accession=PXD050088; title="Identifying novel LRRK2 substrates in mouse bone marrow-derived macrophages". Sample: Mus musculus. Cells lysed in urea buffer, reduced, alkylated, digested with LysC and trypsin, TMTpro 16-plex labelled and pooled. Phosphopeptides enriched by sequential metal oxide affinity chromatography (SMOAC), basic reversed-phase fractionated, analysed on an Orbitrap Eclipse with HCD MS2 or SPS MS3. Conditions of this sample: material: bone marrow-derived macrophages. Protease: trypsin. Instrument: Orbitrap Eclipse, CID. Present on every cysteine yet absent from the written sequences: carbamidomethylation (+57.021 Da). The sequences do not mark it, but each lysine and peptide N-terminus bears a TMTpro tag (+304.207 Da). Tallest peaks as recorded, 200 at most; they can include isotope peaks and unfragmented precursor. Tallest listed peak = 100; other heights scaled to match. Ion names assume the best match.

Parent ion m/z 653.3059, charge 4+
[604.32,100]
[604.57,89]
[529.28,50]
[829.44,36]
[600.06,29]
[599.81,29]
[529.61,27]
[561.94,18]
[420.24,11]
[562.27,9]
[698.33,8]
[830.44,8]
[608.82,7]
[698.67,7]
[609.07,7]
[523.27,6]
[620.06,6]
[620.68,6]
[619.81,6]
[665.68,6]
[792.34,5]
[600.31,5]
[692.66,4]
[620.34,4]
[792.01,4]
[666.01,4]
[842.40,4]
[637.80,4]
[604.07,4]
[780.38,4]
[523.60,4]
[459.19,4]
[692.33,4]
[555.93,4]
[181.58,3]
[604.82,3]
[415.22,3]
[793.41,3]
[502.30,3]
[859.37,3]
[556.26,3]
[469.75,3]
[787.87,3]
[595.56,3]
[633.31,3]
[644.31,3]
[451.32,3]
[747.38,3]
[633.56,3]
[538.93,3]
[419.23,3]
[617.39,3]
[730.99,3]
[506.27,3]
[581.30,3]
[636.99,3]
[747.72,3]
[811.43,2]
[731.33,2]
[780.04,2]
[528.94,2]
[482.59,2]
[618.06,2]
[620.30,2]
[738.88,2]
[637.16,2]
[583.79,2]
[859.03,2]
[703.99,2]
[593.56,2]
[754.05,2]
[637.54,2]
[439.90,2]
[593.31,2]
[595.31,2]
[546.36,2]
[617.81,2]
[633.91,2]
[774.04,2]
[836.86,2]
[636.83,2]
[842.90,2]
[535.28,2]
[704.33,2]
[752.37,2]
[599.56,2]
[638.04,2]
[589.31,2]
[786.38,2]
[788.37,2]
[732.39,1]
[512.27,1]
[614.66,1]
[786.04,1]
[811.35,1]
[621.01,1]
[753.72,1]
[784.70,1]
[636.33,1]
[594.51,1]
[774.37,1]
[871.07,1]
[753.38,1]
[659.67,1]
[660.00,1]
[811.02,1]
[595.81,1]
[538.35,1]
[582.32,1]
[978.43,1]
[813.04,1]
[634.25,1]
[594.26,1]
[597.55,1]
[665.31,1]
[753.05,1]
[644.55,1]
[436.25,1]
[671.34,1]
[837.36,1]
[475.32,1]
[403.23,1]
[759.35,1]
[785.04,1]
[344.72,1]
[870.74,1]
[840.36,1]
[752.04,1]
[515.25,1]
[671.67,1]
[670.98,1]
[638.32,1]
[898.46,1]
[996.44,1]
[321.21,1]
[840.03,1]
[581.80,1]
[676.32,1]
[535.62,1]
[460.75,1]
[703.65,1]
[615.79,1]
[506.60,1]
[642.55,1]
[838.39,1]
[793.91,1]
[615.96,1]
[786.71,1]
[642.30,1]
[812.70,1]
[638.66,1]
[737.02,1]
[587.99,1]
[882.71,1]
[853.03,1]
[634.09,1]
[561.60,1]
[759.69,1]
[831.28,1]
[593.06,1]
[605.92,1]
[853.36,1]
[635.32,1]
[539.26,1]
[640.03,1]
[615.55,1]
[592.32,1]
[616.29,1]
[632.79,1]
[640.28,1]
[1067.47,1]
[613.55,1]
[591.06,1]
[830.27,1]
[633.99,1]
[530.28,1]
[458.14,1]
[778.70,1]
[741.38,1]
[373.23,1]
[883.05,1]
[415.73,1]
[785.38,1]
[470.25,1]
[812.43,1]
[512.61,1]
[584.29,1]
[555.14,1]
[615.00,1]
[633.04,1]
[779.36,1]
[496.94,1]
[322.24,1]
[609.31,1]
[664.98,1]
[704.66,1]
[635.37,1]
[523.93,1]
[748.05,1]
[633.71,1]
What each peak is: 403.23 (y3+ +VER) | 502.30 (y4+ +V) | 732.39 (y6+ +TE) | 829.44 (y7+ +P) | 415.22 (y7++) | 996.44 (y8+ +S[+79.9663]) | 1067.47 (y9+ +A) | 676.32 (y11++ +RQ) | 836.86 (y14++ +PGS[+79.9663]) | 730.99 (y18+++) | 420.24 (b1+ +D) | 419.23 (b4++ +FNR) | 469.75 (b5++ +T) | 515.25 (b10+++) | 538.93 (b11+++ +A) | 703.65 (b15+++) | 812.70 (b18+++ +VVE) | 811.43 (y7-H2O+) | 898.46 (y8-H3PO4+) | 978.43 (y8-H2O+) | 787.87 (y14-H3PO4++) | 838.39 (y15-H3PO4++) | 460.75 (b5-H2O++) | 581.30 (b8-H3PO4++) | 842.40 (b12-H3PO4++) | 870.74 (prec+++) | 415.73 (y7++ isotope) | 470.25 (b5++ isotope) | 539.26 (b11+++ isotope) | 581.80 (b8-H3PO4++ isotope) | 731.33 (y18+++ isotope) | 788.37 (y14-H3PO4++ isotope) | 812.43 (y7-H2O+ isotope) | 813.04 (b18+++ isotope) | 830.44 (y7+ isotope) | 837.36 (y14++ isotope) | 842.90 (b12-H3PO4++ isotope) | 871.07 (prec+++ isotope)
Call: DFNRTPGS[+79.9663]RQAS[+79.9663]PTEVVER (very likely)
Molecular formula: C97[13C]7H171N31[15N]2O41P2; Calculated mass: 2609.1961 Da; Intensity explained: 15%; Bond coverage: 11 of 18; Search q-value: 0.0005; Organism: Mus musculus; Precursor neutral mass: 2609.194 Da; Residues the ladder does not order: F2-R4, P6-S8, R9-Q10, T14-E15, V17-E18